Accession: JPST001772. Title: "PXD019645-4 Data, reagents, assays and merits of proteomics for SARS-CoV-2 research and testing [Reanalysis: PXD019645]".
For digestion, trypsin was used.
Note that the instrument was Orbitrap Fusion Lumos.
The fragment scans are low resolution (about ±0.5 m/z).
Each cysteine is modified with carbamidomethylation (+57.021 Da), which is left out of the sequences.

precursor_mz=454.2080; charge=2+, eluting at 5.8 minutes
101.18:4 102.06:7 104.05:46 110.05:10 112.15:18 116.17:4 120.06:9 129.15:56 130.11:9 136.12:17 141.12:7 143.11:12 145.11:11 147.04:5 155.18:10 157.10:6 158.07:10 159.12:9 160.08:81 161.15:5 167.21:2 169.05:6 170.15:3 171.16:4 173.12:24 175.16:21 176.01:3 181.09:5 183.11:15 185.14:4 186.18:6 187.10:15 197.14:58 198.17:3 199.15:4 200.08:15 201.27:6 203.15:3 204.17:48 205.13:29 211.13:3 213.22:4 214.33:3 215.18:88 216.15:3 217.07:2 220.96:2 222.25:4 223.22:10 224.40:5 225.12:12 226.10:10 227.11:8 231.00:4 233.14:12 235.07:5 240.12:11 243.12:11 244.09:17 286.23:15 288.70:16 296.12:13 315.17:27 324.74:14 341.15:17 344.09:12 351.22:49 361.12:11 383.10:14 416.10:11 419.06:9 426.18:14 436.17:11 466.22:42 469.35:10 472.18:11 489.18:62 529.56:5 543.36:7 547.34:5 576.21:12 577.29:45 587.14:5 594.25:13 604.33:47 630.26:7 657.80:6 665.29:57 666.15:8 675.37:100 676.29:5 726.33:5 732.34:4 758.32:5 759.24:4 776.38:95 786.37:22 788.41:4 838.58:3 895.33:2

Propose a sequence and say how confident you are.
MTADQWR 99%

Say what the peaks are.
y1 at 175.16 | y2 at 361.12 | y3 at 489.18 | y4 at 604.33 | y5 at 675.37 | y6 at 776.38 | b2 at 233.14 | b4 at 419.06 | b5 at 547.34 | y1-H2O at 157.10 | y6-H2O at 758.32 | b2-H2O at 215.18 | b3-H2O at 286.23 | immonium W at 159.12 | y5 M+1 at 676.29

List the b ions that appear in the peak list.
b2, b4 and b5.

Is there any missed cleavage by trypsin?
The peptide contains none.

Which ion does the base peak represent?
What appears at m/z 675.37 is y5, namely the last 5 residues (ADQWR), charge 1+.

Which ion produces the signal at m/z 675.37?
Peak at m/z 675.37, assigned y5: the last 5 residues (ADQWR), charge 1+.